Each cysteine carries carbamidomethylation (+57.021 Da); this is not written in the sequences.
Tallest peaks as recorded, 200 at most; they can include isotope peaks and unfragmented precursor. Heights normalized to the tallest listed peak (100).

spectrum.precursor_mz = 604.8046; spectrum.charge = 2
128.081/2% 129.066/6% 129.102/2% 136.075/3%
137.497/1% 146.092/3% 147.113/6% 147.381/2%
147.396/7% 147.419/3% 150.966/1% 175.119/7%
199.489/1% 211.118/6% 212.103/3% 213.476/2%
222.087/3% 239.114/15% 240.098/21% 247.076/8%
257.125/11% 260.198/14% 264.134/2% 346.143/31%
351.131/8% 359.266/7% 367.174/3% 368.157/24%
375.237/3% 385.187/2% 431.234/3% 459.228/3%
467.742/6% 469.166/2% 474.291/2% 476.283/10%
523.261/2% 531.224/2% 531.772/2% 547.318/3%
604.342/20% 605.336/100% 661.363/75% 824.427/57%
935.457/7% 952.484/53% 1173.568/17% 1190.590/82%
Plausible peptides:
- QQQYGGATSIR, high
Modifications: none | Calculated monoisotopic mass: 1207.5945 Da | Intensity explained: 47% | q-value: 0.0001 | Residues the ladder does not order: S9-I10
Fragment matches:
* 129.066 = int. GA
* 136.075 = Imm-Y
* 175.119 = y1
* 239.114 = b2-H2O
* 240.098 = b2-NH3
* 257.125 = b2
* 367.174 = b3-H2O
* 368.157 = b3-NH3
* 375.237 = y3
* 385.187 = b3
* 467.742 = y9-H2O^2+
* 476.283 = y4
* 531.224 = b4-NH3
* 531.772 = y10-H2O^2+
* 547.318 = y5
* 661.363 = y7
* 824.427 = y8
* 935.457 = y9-NH3
* 952.484 = y9

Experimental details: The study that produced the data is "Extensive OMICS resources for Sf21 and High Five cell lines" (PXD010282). Species listed for the study: Spodoptera frugiperda and Trichoplusia ni. Conditions of this sample: strain: High Five; material: cells; extract: tryptic peptides, high pH reversed-phase prefractionated; method: MaxQuant Andromeda peak list, HCD FTMS. The protein sample was treated with trypsin for digestion. Charge deconvolution was applied to those fragments whose charge was readable.